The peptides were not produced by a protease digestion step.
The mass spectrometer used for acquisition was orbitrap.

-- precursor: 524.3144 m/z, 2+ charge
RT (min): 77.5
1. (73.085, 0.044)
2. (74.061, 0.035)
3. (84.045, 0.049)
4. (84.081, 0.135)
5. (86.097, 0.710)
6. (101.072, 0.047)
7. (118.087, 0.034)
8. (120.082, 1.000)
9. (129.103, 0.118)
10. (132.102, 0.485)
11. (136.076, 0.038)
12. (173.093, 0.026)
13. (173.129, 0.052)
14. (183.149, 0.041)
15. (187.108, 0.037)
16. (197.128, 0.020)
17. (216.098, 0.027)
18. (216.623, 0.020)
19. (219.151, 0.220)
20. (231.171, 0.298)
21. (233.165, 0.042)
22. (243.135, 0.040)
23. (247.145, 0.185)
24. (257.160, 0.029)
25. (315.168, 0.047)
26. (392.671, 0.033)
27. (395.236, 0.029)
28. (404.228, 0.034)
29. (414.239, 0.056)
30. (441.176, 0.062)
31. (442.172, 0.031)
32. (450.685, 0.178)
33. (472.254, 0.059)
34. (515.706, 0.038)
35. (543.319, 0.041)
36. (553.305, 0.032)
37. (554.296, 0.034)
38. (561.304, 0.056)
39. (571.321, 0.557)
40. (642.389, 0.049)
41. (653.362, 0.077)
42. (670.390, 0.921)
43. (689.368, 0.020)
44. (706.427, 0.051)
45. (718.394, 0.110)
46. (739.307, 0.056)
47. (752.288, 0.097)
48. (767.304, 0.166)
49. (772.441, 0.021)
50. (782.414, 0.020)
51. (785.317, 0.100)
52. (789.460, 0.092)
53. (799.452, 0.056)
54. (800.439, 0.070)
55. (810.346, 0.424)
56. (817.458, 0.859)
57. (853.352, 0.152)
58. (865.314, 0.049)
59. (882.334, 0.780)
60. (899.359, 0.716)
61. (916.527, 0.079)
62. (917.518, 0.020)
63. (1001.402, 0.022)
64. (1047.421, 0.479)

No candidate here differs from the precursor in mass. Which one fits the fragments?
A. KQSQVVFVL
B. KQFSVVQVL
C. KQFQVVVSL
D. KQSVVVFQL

Best fit: A

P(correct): 99%
Matched peaks: {"120.082": "imm(F)", "670.390": "b6", "817.458": "b7", "86.097": "imm(L/I)", "571.321": "b5", "132.102": "y1", "231.171": "y2", "219.151": "internal-VF-CO", "247.145": "internal-VF", "84.081": "imm(K-NH3)", "789.460": "a7", "916.527": "b8", "653.362": "b6-NH3", "800.439": "b7-NH3", "472.254": "b4", "414.239": "internal-SQVV", "799.452": "b7-H2O", "84.045": "imm(Q-NH3)", "315.168": "internal-SQV", "101.072": "imm(Q)", "554.296": "b5-NH3", "553.305": "b5-H2O", "257.160": "b2", "216.098": "internal-QS"}